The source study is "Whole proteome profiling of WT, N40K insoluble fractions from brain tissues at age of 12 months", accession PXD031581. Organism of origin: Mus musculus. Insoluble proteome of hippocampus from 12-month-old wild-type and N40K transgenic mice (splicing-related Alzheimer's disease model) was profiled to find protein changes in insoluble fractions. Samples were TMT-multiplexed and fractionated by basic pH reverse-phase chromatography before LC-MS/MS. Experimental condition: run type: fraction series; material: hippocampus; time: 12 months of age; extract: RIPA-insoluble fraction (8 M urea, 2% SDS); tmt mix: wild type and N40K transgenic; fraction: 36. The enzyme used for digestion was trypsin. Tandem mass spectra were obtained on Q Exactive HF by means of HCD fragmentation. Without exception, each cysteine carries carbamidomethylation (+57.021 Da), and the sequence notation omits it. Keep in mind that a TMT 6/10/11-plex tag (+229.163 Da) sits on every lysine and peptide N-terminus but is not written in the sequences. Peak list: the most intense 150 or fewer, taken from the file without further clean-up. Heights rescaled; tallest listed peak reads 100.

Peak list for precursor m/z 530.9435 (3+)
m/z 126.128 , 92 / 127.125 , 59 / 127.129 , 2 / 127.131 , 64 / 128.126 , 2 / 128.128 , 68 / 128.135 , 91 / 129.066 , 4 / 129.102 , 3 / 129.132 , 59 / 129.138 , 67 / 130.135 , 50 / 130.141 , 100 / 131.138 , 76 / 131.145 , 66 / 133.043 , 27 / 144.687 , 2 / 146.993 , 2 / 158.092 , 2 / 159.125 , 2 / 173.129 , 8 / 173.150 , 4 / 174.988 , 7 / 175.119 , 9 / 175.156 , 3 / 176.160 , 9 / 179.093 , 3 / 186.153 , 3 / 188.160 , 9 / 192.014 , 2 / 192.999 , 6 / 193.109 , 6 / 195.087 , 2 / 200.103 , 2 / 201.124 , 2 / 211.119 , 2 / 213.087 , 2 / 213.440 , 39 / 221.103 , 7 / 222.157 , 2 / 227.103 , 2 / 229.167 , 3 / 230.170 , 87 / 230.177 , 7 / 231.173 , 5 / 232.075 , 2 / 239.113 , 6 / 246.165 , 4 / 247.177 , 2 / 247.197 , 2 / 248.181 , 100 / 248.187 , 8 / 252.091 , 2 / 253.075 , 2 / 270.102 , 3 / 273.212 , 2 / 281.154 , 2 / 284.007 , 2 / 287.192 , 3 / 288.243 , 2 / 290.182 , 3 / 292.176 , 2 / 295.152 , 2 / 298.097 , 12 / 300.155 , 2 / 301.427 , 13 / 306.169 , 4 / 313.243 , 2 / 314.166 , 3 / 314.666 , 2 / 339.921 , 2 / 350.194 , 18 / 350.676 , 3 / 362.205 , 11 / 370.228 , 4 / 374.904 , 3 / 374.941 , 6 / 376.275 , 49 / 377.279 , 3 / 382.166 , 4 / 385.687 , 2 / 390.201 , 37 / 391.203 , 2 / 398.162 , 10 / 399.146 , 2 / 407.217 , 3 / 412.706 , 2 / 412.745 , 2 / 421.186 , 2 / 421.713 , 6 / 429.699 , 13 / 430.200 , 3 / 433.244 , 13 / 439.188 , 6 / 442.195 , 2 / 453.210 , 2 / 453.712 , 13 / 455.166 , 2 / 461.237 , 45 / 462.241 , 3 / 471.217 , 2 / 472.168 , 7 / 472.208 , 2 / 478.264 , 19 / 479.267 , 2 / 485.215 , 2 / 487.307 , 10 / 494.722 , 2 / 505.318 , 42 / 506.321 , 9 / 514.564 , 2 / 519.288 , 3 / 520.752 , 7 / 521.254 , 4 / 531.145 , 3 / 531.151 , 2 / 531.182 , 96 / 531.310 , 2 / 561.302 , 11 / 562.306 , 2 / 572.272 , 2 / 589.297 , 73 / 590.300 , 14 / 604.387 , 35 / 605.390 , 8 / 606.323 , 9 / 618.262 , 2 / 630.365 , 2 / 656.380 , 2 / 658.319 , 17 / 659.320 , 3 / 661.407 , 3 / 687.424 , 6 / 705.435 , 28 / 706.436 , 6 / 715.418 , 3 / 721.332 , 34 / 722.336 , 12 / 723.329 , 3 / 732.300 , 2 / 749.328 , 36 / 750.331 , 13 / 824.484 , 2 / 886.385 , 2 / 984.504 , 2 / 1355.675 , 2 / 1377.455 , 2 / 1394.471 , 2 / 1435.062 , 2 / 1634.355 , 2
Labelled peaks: 126.128 reporter; 127.125 reporter; 127.129 reporter; 127.131 reporter; 128.126 reporter; 128.128 reporter; 128.135 reporter; 129.132 reporter; 129.138 reporter; 130.135 reporter; 130.141 reporter; 131.138 reporter; 131.145 reporter; 133.043 imm C(cam); 230.170 whole tag; 231.173 whole tag iso1; 362.205 a1; 376.275 y1; 377.279 y1 iso1; 390.201 b1; 391.203 b1 iso1; 399.146 int. CHT; 412.745 y5-18^2; 433.244 a2; 461.237 b2; 462.241 b2 iso1; 485.215 b6-18^2; 487.307 y2-18; 505.318 y2; 506.321 y2 iso1; 561.302 a3; 562.306 a3 iso1; 572.272 b3-17; 589.297 b3; 590.300 b3 iso1; 604.387 y3; 605.390 y3 iso1; 687.424 y4-18; 705.435 y4; 706.436 y4 iso1; 721.332 a4; 722.336 a4 iso1; 732.300 b4-17; 749.328 b4; 750.331 b4 iso1; 824.484 y5-18; 886.385 b5
Possible identities:
1. CAQCHTVEK | 99%
Elemental formula: C60[13C]8H113N17[15N]2O20S2
Calculated mass: 1589.8060 Da
Precursor mass error: +1.7 ppm
Share of listed intensity explained: 69%
Cleavages seen: 8 of 8
Observed mass: 1589.809 Da
Order taken from the database: none